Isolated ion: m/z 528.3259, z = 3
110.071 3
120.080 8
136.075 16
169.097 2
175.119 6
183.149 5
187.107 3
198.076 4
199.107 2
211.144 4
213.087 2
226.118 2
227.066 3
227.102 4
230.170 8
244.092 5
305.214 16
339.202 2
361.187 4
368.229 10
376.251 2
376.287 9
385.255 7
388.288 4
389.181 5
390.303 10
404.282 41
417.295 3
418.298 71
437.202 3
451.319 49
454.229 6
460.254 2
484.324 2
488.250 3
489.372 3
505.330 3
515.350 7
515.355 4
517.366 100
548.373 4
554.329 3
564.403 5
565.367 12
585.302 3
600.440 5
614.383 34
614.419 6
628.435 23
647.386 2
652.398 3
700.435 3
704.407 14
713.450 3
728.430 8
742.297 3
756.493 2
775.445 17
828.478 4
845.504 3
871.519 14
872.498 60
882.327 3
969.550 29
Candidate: (tmtpro)-VLPPPAGYVPIR
Match confidence: 0.99
Alternatives: nothing close
Theoretical neutral mass: 1581.9567 Da; Matched intensity: 51%; Bonds covered: 10 of 11; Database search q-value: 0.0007; Taxon: Mus musculus; Order not fixed by the main ion series: P10-I11
Peaks accounted for:
175.119	y1
385.255	y3
484.324	y4
647.386	y5
704.407	y6
775.445	y7
872.498	y8
969.550	y9
404.282	b1
517.366	b2
614.419	b3
368.229	y3-NH3
376.287	a1
489.372	a2
169.097	int PA
183.149	int LP-CO
211.144	int LP
226.118	int PAG
389.181	int PAGY
488.250	int PAGYV
585.302	int PPAGYV
136.075	immonium Y
305.214	intact tag

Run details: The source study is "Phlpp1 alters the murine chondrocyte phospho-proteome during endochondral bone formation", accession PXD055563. Organism of origin: Mus musculus. Recorded for this sample: material: chondrocytes; extract: total protein (unenriched); fraction: 04. Peptides were generated by digestion with trypsin. Acquired on Orbitrap Fusion Lumos.